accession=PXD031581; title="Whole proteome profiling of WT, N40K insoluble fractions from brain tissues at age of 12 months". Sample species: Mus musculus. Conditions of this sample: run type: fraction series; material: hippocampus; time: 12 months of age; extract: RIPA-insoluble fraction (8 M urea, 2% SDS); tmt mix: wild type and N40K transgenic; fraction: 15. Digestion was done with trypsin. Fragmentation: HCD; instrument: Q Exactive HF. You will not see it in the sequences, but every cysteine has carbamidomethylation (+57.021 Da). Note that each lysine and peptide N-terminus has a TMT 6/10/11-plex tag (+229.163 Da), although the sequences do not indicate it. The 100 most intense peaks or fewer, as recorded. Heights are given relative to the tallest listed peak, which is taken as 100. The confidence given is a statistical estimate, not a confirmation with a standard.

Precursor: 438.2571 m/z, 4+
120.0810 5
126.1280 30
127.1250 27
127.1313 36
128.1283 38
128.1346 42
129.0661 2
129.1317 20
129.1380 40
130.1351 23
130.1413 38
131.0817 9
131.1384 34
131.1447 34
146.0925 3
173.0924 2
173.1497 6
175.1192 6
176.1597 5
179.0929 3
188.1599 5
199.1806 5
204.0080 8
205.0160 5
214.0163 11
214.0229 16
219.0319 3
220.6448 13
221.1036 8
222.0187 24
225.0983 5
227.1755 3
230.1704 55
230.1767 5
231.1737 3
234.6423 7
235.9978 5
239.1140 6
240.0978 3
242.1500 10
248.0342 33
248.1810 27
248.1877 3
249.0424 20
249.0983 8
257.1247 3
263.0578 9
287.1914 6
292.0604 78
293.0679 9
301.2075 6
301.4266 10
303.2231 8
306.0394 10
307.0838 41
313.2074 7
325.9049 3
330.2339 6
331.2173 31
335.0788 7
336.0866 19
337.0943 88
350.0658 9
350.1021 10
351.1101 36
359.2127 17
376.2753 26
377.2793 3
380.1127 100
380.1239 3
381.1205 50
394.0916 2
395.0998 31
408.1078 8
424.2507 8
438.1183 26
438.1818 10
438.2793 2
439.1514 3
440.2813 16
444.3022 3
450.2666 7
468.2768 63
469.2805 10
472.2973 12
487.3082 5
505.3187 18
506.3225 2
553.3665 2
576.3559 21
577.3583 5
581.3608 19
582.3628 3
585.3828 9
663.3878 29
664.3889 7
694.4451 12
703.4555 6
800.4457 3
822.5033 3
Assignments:
mz,ion
468.2768,b2
230.1704,whole tag
128.1346,reporter ion
129.1380,reporter ion
128.1283,reporter ion
130.1413,reporter ion
127.1313,reporter ion
131.1384,reporter ion
131.1447,reporter ion
331.2173,b1
126.1280,reporter ion
663.3878,y4
127.1250,reporter ion
376.2753,y1
130.1351,reporter ion
576.3559,y3
129.1317,reporter ion
581.3608,b3
505.3187,y2
440.2813,a2
694.4451,b4
469.2805,b2 M+1
303.2231,a1
450.2666,b2-H2O
234.6423,b2²⁺
664.3889,y4 M+1
487.3082,y2-H2O
577.3583,y3 M+1
822.5033,b5
231.1737,whole tag M+1
377.2793,y1 M+1
582.3628,b3 M+1
800.4457,y5
553.3665,a3
506.3225,y2 M+1
Top hit: THLLQQHSAEK
How sure: 99%
Modifications: only the fixed ones; Formula: C71[13C]8H130N20[15N]2O22; Calculated mass: 1748.9939 Da; Precursor mass error: +3.1 ppm; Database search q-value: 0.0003; Taxon: Mus musculus; Neutral mass: 1748.999 Da